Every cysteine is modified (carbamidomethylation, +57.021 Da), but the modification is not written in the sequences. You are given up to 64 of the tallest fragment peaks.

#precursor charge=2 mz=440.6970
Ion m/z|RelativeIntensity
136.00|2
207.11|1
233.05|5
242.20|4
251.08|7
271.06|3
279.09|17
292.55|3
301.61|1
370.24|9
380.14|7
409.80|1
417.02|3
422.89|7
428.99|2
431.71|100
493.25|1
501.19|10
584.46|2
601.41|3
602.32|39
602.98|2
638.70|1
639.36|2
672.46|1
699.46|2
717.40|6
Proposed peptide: YDTMQGR(+10) [99%]
Molecular formula: C29[13C]6H55N7[15N]4O13S; Mass error: +1.2 ppm; Explained intensity: 83%; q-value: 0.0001; Observed mass: 879.379 Da; Stretches of unproven order: G6-R7
Explained peaks: precursor-H2O++ = 431.71; y5 = 602.32; b2 = 279.09; y4 = 501.19; y3 = 370.24; a2 = 251.08; b3 = 380.14; y6 = 717.40; y2 = 242.20; b4-H2O = 493.25

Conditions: Sample from Staphylococcus aureus subsp. aureus str. Newman. The peptides result from digestion with trypsin. Fragmentation method: CID. Fragment tolerance: 0.5 m/z.